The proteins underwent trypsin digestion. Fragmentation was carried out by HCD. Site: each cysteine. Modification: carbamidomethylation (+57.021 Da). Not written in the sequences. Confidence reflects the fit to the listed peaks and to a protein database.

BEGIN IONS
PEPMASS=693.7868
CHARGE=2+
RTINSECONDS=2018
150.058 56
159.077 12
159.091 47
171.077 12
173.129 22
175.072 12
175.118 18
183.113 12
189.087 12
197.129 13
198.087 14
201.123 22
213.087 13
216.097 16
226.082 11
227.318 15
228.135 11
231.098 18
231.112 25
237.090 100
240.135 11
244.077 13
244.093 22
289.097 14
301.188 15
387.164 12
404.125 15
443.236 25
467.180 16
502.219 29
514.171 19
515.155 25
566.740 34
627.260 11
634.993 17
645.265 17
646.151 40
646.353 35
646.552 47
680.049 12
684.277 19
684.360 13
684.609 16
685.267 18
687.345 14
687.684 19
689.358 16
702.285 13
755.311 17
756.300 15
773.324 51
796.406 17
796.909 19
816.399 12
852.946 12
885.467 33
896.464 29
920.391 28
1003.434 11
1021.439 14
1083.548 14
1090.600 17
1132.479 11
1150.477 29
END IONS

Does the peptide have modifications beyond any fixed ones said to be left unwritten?
Modifications to report: none.

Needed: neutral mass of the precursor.
Neutral mass = 2 × (m/z − 1.00728) = 1385.559 Da.

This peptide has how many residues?
12 residues long.

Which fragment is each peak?
y1+ +M 150.058, y2+ +S 237.090, y4+ +TE 467.180, b2+ +QC 289.097, b5+ +QDL 645.265, b6+ +G 702.285, b7+ +A 773.324, b8+ +F 920.391, b9+ +T 1021.439, b10+ +E 1150.477, b4-H2O+ 514.171, b4-NH3+ 515.155, b5-H2O+ 627.260, b6-H2O+ 684.277, b7-H2O+ 755.311, b7-NH3+ 756.300, b9-H2O+ 1003.434, b10-H2O+ 1132.479, prec-NH3++ 685.267, internal CQD 404.125

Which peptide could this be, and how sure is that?
QCQDLGAFTESM, 99%

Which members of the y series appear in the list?
y1, y2 and y4.

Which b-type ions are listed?
b2, b5, b6, b7, b8, b9 and b10.

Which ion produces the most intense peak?
The signal at m/z 237.090 is annotated y2+: the last 2 residues (SM), charge 1+.

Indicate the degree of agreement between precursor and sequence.
The calculated m/z comes out at 693.7869, for an error of -0.1 ppm.